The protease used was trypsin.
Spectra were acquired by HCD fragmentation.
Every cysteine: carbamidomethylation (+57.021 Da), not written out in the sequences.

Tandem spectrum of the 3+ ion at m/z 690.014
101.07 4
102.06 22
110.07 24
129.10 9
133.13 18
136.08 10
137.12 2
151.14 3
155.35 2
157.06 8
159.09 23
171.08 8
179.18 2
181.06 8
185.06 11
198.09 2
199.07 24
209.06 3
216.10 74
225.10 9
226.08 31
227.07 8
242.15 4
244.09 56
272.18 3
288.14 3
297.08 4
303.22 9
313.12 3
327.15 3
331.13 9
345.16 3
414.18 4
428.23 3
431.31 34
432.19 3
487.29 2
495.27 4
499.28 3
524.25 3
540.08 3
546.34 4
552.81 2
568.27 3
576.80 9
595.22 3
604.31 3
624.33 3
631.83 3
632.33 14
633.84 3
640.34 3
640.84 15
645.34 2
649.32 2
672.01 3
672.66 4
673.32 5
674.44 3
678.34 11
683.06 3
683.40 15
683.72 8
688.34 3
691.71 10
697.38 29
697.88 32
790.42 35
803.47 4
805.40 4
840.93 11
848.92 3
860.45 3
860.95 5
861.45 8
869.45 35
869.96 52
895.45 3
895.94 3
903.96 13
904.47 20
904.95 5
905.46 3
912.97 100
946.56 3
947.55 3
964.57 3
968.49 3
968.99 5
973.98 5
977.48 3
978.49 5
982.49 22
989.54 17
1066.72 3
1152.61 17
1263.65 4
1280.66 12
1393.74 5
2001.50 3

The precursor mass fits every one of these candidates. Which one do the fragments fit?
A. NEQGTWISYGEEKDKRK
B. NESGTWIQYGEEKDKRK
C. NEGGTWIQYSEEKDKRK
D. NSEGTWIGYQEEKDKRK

Answer B: NESGTWIQYGEEKDKRK.

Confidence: 0.99
Annotated peaks: 912.97 -> y15++, 216.10 -> a2+, 244.09 -> b2+, 869.96 -> y14++ isotope, 790.42 -> y12++, 869.45 -> y14++, 431.31 -> y3+, 697.88 -> y11++ isotope, 226.08 -> b2-H2O+, 697.38 -> y11++, 159.09 -> W immonium, 102.06 -> E immonium, 989.54 -> y8+, 1152.61 -> y9+, 640.84 -> y10++, 632.33 -> y10-NH3++, 903.96 -> y15-H2O++, 1280.66 -> y10+, 840.93 -> y13++, 136.08 -> Y immonium, 331.13 -> b3+, 576.80 -> y9++, 303.22 -> y2+, 129.10 -> y1-H2O+, 227.07 -> b2-NH3+, 861.45 -> y14-NH3++ isotope, 860.95 -> y14-NH3++, 968.99 -> y16-NH3++, 1393.74 -> y11+, 101.07 -> Q immonium, 1263.65 -> y10-NH3+, 803.47 -> y6+, 242.15 -> int IQ, 546.34 -> y4+, 495.27 -> y8++, 968.49 -> y16-H2O++, 432.19 -> int SGTW, 345.16 -> int GTW, 313.12 -> b3-H2O+, 428.23 -> int WIQ, 327.15 -> int GTW-H2O, 977.48 -> y16++, 674.44 -> y5+, 288.14 -> int TW, 631.83 -> y10-H2O++, 860.45 -> y14-H2O++